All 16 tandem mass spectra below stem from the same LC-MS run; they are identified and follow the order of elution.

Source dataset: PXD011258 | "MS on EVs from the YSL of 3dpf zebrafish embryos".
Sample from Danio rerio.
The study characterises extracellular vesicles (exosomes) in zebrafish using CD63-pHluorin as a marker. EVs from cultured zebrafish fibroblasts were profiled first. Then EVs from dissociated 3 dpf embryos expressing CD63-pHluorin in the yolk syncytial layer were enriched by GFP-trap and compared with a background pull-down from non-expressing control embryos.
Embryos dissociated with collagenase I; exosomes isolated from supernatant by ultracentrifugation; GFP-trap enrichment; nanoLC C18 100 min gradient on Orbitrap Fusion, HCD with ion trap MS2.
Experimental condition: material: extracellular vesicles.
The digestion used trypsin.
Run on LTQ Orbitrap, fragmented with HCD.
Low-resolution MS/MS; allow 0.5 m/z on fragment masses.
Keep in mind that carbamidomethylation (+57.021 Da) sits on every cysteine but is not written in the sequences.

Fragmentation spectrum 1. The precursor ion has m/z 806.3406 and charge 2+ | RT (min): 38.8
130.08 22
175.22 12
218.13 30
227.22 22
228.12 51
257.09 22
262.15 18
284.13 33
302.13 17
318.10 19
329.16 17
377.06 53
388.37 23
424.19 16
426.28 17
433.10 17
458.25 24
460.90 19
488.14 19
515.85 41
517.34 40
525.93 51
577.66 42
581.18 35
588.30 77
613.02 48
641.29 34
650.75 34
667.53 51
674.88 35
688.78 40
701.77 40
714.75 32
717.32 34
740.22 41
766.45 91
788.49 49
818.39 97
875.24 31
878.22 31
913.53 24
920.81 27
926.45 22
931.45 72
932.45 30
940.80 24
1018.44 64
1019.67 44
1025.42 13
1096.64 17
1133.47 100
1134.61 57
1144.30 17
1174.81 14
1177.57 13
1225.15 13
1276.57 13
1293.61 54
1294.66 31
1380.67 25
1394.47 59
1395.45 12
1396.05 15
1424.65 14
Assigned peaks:
175.22,y1
218.13,b2
388.37,y3
517.34,y4
588.30,y5
717.32,y6
818.39,y7
913.53,y8-H2O
931.45,y8
932.45,y8+i
1018.44,y9
1133.47,y10
1134.61,y10+i
1276.57,y11-NH3
1293.61,y11
1294.66,y11+i
1394.47,y12
1395.45,y12+i
Interpretation: GCTCDSLTEAEVNR, probability 0.99
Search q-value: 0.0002

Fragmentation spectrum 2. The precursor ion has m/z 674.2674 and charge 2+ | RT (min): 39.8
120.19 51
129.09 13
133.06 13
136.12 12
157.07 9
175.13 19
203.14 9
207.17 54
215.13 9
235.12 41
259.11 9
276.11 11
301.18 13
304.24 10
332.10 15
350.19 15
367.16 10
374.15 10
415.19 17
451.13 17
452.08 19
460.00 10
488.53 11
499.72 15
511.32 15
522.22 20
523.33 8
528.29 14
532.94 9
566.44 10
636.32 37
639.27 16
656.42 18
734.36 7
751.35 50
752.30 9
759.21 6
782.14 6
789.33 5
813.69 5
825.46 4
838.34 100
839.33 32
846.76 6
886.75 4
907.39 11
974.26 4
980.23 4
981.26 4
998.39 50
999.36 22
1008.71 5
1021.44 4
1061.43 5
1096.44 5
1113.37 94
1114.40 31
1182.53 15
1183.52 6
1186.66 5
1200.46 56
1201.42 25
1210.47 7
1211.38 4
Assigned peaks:
157.07,y1-H2O
175.13,y1
207.17,a2
235.12,b2
304.24,y2
332.10,b3-H2O
350.19,b3
367.16,y6-H2O²⁺
451.13,y3
499.72,y8²⁺
522.22,y4
523.33,y4+i
636.32,y5
734.36,y6-NH3
751.35,y6
752.30,y6+i
838.34,y7
839.33,y7+i
998.39,y8
999.36,y8+i
1096.44,y9-NH3
1113.37,y9
1114.40,y9+i
1182.53,y10-H2O
1200.46,y10
1201.42,y10+i
Interpretation: FSDCSDNAFER, probability 0.99
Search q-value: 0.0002

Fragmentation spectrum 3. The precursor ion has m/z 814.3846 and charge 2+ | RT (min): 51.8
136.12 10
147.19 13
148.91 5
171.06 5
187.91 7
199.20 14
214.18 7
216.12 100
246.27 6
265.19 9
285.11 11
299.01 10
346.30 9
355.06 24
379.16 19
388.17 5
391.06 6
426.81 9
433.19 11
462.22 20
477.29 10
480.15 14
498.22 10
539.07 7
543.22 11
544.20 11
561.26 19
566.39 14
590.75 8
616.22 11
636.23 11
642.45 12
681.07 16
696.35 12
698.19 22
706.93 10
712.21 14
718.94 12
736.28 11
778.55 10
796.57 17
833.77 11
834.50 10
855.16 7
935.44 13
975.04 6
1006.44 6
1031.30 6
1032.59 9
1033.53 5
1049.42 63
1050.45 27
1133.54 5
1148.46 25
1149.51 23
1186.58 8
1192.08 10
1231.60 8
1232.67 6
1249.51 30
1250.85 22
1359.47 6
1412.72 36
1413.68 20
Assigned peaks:
136.12,immonium Y
147.19,y1
187.91,a2
199.20,b2-NH3
216.12,b2
246.27,y2
379.16,b3
462.22,b4-H2O
477.29,y4
480.15,b4
561.26,b5-H2O
706.93,y12²⁺
834.50,y7
935.44,y8
1031.30,y9-H2O
1049.42,y9
1050.45,y9+i
1133.54,b10-H2O
1148.46,y10
1149.51,y10+i
1231.60,y11-H2O
1249.51,y11
1412.72,y12
1413.68,y12+i
Interpretation: SQYTVNTVEECAVK, probability 0.99
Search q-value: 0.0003

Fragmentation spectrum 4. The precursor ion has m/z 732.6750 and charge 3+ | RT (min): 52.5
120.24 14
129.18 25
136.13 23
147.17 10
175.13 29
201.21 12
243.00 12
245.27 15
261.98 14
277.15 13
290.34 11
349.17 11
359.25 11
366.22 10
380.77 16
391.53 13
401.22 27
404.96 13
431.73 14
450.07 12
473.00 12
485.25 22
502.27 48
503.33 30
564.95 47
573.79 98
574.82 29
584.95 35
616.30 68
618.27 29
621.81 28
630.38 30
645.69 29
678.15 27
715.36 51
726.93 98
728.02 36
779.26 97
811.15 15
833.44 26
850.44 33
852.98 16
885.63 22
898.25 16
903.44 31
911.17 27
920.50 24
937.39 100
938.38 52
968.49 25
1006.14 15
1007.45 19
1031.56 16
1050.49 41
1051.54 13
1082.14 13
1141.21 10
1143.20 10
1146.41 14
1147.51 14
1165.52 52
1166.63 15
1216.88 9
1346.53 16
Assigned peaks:
136.13,immonium Y
175.13,y1
201.21,y3²⁺
261.98,b2
401.22,y3
485.25,y4-NH3 or a4
502.27,y4
573.79,b9²⁺
616.30,y5
630.38,b10²⁺
645.69,y16³⁺
726.93,precursor-H2O³⁺
779.26,y6
833.44,y14-H2O²⁺ or y7-NH3
850.44,y7
903.44,b7
911.17,y15²⁺
920.50,y8-NH3
937.39,y8
938.38,y8+i
1031.56,b8
1050.49,y9
1051.54,y9+i
1146.41,b9
1165.52,y10
1166.63,y10+i
1346.53,b11
Interpretation: FNNHEFNKDLSAYNTPER, probability 0.99
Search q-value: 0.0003

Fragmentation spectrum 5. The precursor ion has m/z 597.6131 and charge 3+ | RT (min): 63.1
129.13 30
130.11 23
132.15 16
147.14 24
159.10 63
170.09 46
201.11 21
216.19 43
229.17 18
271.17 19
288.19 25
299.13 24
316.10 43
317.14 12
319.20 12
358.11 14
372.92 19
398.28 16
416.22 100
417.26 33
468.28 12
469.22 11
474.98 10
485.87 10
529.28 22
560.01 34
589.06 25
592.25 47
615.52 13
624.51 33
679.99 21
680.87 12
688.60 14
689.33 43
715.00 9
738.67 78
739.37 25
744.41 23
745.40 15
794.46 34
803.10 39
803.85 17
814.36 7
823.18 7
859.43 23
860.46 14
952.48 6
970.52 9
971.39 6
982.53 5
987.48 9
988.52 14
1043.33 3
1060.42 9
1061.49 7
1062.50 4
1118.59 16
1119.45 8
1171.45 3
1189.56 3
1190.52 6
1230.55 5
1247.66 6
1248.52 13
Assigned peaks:
129.13,y1-H2O
147.14,y1
159.10,immonium W
288.19,a2
316.10,b2
319.20,y3
372.92,y7²⁺
416.22,y4
417.26,y4+i
529.28,y5
560.01,y10²⁺
615.52,y11-H2O²⁺
624.51,y11²⁺
688.60,b11²⁺ or y12²⁺
738.67,y13²⁺
744.41,y7
803.10,y14²⁺
823.18,b14²⁺
859.43,y8
860.46,y8+i
987.48,y9
1118.59,y10
1119.45,y10+i
1230.55,y11-NH3
1247.66,y11
Interpretation: WEVEEMQDSKLPGDK, probability 0.99
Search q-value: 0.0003

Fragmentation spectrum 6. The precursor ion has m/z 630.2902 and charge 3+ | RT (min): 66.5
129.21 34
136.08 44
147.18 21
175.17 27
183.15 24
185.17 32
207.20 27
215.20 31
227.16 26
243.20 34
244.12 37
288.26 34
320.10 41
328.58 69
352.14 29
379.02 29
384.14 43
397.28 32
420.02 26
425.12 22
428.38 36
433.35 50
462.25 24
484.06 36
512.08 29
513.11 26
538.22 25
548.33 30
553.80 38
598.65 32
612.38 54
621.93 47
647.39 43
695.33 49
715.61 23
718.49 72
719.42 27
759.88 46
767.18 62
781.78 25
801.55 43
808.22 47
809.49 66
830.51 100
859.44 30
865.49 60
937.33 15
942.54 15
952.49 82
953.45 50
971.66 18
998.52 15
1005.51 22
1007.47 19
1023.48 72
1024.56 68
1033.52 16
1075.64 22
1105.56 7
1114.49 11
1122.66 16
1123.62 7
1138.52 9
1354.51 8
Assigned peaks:
129.21,y1-H2O
136.08,immonium Y
147.18,y1
397.28,y3
433.35,y7²⁺
484.06,y4
621.93,b11²⁺
647.39,y5
718.49,y6
719.42,y6+i
767.18,b6
865.49,y7
937.33,b8
952.49,y8
953.45,y8+i
1005.51,y9-H2O
1023.48,y9
1105.56,y10-NH3
1122.66,y10
1123.62,y10+i
Interpretation: M[+15.9949]ETNM[+15.9949]QVASFAYSHIK, probability 0.99
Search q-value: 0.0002

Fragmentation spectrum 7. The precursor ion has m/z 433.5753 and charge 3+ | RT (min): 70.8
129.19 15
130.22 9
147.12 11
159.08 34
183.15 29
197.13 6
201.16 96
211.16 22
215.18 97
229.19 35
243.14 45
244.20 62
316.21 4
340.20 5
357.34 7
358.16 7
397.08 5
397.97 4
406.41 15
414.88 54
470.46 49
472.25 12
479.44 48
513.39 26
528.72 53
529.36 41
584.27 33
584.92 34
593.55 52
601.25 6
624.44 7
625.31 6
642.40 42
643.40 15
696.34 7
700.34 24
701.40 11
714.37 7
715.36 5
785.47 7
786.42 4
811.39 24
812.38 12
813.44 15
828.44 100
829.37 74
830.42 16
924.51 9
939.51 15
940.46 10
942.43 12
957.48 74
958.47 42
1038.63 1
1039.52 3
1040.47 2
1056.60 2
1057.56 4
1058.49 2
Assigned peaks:
129.19,y1-H2O
147.12,y1
159.08,immonium W
215.18,a2
243.14,b2
244.20,y2
340.20,y3-NH3
357.34,y3
414.88,y6²⁺
479.44,y7²⁺
513.39,y4
528.72,y8²⁺ or b8²⁺
593.55,y9²⁺
624.44,y5-H2O
642.40,y5
643.40,y5+i
828.44,y6
924.51,b7-H2O
939.51,y7-H2O
940.46,y7-H2O+i
942.43,b7
957.48,y7
958.47,y7+i
1039.52,y8-NH3
1040.47,y8-NH3+i
1056.60,y8
Interpretation: LEVEWERLPK, probability 0.99
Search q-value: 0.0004

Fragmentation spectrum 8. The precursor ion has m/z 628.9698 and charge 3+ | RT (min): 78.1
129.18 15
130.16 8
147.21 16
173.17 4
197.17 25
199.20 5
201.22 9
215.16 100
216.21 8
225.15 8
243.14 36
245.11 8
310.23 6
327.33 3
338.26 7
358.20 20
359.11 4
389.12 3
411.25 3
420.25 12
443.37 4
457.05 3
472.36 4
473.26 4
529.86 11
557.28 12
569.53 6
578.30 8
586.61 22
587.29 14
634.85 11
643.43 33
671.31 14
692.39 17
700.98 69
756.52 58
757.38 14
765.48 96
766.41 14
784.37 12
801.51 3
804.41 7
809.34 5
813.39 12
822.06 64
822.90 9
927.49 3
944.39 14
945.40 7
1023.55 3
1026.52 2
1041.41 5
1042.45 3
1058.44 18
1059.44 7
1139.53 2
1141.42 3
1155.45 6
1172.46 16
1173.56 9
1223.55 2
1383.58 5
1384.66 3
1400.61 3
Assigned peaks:
147.21,y1
215.16,a2
225.15,b2-H2O
243.14,b2
338.26,b3-H2O
420.25,y3
529.86,y8²⁺
557.28,y4
643.43,y10²⁺
671.31,y5
700.98,y11²⁺
756.52,y12-H2O²⁺
765.48,y12²⁺
784.37,y6
804.41,b13-H2O²⁺
809.34,b7-H2O
822.06,y13²⁺
927.49,y7-NH3
944.39,y7
945.40,y7+i
1041.41,y8-NH3
1042.45,y8-NH3+i
1058.44,y8
1059.44,y8+i
1155.45,y9-NH3
1172.46,y9
1173.56,y9+i
1383.58,y11-NH3
1384.66,y11-NH3+i
1400.61,y11
Interpretation: EIIEDLNNCLNHCIK, probability 0.99
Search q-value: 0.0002

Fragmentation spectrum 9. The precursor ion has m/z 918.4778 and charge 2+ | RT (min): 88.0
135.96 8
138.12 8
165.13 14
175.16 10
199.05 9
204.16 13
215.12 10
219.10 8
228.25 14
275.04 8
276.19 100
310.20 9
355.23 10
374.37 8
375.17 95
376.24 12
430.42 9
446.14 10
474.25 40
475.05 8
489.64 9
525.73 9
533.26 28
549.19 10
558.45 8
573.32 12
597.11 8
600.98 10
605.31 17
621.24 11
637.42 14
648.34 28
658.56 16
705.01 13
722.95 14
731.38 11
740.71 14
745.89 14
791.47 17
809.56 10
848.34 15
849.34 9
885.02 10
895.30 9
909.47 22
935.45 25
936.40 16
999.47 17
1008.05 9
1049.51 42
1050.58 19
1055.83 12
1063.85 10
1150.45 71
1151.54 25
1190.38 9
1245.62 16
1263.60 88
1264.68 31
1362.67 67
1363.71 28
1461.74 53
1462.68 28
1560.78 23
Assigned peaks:
175.16,y1
276.19,y2
375.17,b3
376.24,b3+i
474.25,b4
475.05,b4+i
533.26,y4
573.32,b5
648.34,y5
731.38,y13²⁺
848.34,y7
849.34,y7+i
909.47,precursor-H2O²⁺
935.45,y8
936.40,y8+i
1049.51,y9
1050.58,y9+i
1150.45,y10
1151.54,y10+i
1245.62,y11-H2O
1263.60,y11
1264.68,y11+i
1362.67,y12
1363.71,y12+i
1461.74,y13
1462.68,y13+i
1560.78,y14 or b14
Interpretation: FQVVVLTNSSLDEQTR, probability 0.99
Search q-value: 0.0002

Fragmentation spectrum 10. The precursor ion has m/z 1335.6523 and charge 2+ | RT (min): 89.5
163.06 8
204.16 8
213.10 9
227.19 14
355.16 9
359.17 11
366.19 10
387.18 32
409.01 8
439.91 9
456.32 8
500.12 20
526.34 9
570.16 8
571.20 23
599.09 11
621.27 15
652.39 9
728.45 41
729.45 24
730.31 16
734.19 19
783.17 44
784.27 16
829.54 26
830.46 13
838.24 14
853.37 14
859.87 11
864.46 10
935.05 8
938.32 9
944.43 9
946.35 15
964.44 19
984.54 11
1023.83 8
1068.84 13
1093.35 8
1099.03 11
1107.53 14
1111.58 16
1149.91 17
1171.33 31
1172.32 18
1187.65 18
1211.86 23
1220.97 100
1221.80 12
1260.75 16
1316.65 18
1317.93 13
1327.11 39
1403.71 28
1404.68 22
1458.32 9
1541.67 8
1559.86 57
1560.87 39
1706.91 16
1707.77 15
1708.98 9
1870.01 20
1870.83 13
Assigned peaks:
213.10,b2-H2O
728.45,y6
729.45,y6+i
730.31,b6
829.54,y7
830.46,y7+i
946.35,b8-H2O
964.44,b8
1093.35,b9-H2O
1107.53,y20²⁺
1111.58,b9
1187.65,y11
1220.97,y22²⁺
1316.65,y12
1327.11,precursor-H2O²⁺
1403.71,y13
1404.68,y13+i
1541.67,y15-H2O
1559.86,y15
1560.87,y15+i
1706.91,y16
1707.77,y16+i
1870.01,y17
1870.83,y17+i
Interpretation: ETPECLAYFGVSESTGLTPEQVKK, probability 0.99
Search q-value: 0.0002

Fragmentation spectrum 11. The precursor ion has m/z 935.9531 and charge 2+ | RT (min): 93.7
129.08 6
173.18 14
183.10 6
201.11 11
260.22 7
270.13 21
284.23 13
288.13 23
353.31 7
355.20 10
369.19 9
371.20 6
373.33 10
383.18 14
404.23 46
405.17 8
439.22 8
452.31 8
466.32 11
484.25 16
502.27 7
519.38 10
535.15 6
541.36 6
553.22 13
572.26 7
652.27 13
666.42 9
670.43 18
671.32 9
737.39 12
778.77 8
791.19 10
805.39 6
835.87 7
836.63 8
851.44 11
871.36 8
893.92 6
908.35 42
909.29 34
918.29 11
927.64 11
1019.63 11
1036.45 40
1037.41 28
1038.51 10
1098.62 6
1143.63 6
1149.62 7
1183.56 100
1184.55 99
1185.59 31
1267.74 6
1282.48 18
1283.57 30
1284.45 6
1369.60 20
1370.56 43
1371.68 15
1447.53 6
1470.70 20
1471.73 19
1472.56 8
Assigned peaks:
173.18,a2
183.10,b2-H2O
201.11,b2
260.22,a3
270.13,b3-H2O
288.13,b3
383.18,b4-H2O
404.23,y4
405.17,y4+i
484.25,b5-H2O
519.38,y5
572.26,b6-NH3
666.42,y6
670.43,b7-H2O
671.32,b7-H2O+i
737.39,y7
835.87,y16²⁺
851.44,y8
871.36,y17²⁺
908.35,y9
1036.45,y10
1037.41,y10+i
1183.56,y11
1282.48,y12
1369.60,y13
1470.70,y14
1471.73,y14+i
Interpretation: EASLTSVFQGNAFDGTAR, probability 0.99
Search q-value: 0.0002

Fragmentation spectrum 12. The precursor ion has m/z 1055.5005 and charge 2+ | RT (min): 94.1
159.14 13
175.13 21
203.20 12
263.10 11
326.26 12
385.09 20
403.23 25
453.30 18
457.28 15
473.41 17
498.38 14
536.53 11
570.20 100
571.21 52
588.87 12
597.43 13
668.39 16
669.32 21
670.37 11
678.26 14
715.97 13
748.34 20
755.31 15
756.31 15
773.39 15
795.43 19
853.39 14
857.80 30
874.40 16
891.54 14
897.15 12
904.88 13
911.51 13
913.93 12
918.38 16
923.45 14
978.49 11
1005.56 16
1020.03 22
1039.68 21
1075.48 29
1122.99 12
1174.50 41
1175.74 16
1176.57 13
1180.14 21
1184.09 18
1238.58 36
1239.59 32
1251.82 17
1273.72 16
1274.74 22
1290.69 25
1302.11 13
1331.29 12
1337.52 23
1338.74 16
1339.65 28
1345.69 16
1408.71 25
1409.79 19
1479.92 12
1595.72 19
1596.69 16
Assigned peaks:
175.13,y1 or b2
385.09,b4-H2O
403.23,b4
473.41,y4
570.20,y5
669.32,y6 or y12²⁺
755.31,b8-H2O
773.39,b8
1075.48,y10
1238.58,y11
1239.59,y11+i
1337.52,y12
1408.71,y13
1409.79,y13+i
Interpretation: SSVEIDAAVYAM[+15.9949]GMVPNPSR, probability 0.90 or SSVEIDAAVYAMGM[+15.9949]VPNPSR, probability 0.05
Same sequence; the site is what is uncertain.
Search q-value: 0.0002

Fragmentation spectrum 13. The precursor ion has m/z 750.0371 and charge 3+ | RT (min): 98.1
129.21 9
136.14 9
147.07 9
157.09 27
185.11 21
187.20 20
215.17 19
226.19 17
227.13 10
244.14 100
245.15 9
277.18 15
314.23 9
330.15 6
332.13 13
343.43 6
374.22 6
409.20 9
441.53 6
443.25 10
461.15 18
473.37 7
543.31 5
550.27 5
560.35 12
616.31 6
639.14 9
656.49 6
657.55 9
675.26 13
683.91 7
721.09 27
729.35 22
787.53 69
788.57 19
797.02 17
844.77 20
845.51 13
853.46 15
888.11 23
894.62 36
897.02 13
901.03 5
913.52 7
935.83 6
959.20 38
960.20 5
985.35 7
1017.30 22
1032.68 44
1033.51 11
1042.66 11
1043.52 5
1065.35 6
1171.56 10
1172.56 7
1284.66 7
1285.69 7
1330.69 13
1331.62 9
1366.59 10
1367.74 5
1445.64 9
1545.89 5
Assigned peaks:
136.14,immonium Y
147.07,y1
157.09,a2
185.11,b2
226.19,y2-H2O
244.14,y2
332.13,b3
443.25,b4-H2O
461.15,b4
543.31,y5
560.35,b5
656.49,y6
675.26,b6
683.91,b11²⁺
721.09,y18³⁺
787.53,y13²⁺
797.02,b13²⁺
853.46,b14²⁺
888.11,b15-H2O²⁺
894.62,y15²⁺
897.02,b15²⁺
959.20,y16²⁺
1032.68,y17²⁺
1042.66,b18-H2O²⁺
1366.59,b11
1367.74,b11+i
1445.64,b12-H2O
Interpretation: SPFEVDPDRCYPEISLVPK, probability 0.99
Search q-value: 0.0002

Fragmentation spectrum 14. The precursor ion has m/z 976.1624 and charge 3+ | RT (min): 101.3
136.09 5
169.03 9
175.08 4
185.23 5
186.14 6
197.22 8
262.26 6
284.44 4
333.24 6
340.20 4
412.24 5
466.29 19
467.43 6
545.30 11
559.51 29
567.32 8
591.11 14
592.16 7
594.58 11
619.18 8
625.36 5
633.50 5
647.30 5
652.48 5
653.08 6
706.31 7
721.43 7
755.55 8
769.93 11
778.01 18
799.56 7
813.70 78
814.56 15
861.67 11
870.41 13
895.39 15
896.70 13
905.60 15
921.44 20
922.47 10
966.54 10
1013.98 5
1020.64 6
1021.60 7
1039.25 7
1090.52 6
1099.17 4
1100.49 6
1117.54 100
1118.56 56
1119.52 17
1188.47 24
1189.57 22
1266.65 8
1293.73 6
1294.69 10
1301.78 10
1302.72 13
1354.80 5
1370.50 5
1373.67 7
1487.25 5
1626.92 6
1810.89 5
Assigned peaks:
175.08,y1
466.29,b4
467.43,b4+i
545.30,b5-H2O
559.51,y10²⁺
591.11,b10²⁺
619.18,y5
647.30,b11²⁺
706.31,y6
778.01,b13²⁺
813.70,b14²⁺
870.41,b15²⁺
896.70,b16-H2O²⁺
905.60,b16²⁺
921.44,y8
922.47,y8+i
1020.64,b9
1100.49,y10-NH3
1117.54,y10
1188.47,y11
1189.57,y11+i
1293.73,b11
1301.78,y12
Interpretation: RPVLPQNTNCIFNALAPVSQSCNGLR, probability 0.99
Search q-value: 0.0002

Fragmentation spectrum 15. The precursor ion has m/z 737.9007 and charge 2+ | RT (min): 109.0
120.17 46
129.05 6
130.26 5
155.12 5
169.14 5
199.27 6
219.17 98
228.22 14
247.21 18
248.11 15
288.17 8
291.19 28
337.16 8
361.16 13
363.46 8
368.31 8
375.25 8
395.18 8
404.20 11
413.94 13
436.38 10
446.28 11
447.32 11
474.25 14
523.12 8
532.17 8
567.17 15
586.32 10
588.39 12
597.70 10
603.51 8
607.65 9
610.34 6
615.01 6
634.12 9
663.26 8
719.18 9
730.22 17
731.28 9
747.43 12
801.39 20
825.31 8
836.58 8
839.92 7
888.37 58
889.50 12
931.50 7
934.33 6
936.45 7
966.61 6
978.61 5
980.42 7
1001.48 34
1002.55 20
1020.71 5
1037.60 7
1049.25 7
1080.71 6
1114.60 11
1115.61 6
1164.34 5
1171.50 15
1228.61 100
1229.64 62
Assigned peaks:
129.05,y1-H2O
219.17,a2
247.21,b2
291.19,y3
361.16,b4
404.20,y4
446.28,a5
474.25,b5
567.17,y5
586.32,y11²⁺
615.01,y12²⁺
730.22,y6
731.28,y6+i
801.39,y7
888.37,y8
889.50,y8+i
1001.48,y9
1002.55,y9+i
1114.60,y10
1115.61,y10+i
1171.50,y11
1228.61,y12
1229.64,y12+i
Interpretation: FVGGLLSAYYLSGK, probability 0.99
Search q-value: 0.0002

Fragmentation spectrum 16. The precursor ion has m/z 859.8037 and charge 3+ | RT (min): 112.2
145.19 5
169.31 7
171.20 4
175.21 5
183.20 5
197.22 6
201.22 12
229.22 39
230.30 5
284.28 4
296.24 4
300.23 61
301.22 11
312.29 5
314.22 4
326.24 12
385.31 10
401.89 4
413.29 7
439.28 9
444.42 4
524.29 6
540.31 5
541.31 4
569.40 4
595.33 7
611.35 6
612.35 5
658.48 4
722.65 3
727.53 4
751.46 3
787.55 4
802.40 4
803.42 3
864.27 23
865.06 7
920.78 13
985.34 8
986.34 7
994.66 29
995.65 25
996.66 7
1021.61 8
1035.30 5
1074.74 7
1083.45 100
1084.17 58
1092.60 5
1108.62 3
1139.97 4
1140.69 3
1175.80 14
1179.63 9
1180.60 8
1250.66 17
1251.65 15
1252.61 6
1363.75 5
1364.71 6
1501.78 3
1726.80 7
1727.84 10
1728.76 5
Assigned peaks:
175.21,y1
201.22,a2
229.22,b2
300.23,b3
385.31,a4
413.29,b4
444.42,y4
540.31,y5-NH3
658.48,y6
787.55,y7
864.27,y16²⁺
920.78,y17²⁺
985.34,y18²⁺
1021.61,y9
1083.45,y20²⁺
1092.60,y10
1139.97,y21²⁺
1179.63,y11
1180.60,y11+i
1250.66,y12
1251.65,y12+i
1363.75,y13
1364.71,y13+i
1726.80,y16
Interpretation: VEALPVELPEHIASASFETLAVVR, probability 0.99
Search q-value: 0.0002